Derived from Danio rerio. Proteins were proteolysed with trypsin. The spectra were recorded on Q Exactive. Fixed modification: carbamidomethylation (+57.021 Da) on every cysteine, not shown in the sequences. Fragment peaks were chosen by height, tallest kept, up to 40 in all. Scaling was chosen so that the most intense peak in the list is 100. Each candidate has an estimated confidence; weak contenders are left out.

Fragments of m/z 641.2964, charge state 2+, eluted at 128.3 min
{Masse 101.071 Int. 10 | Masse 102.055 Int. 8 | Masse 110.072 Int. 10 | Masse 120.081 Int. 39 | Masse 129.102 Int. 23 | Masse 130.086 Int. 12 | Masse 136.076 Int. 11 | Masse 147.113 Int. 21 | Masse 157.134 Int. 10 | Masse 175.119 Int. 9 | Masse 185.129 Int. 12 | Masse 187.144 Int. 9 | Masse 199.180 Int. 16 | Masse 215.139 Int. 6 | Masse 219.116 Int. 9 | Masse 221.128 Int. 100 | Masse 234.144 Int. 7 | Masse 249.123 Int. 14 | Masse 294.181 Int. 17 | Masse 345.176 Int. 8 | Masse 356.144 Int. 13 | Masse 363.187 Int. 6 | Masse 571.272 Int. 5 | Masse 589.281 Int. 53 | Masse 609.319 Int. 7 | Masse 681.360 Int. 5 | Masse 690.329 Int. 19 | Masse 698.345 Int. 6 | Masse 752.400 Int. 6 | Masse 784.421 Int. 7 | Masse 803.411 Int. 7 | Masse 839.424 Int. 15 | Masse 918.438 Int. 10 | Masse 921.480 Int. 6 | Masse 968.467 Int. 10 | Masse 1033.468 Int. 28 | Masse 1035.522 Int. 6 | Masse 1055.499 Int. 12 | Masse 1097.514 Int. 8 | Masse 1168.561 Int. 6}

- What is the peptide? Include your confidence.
  TFDDLTPEESK
ID confidence: very strong
Lower-ranked matches: n/a

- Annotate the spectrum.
  102.055 E immonium, 120.081 F immonium, 129.102 y1-H2O, 130.086 y1-NH3, 147.113 y1, 187.144 int LT-CO, 215.139 int LT, 221.128 a2, 234.144 y2, 249.123 b2, 345.176 y3-H2O, 356.144 int PEE, 363.187 y3, 571.272 y5-H2O, 589.281 y5, 690.329 y6, 803.411 y7, 918.438 y8, 1033.468 y9

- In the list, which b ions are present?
  b2.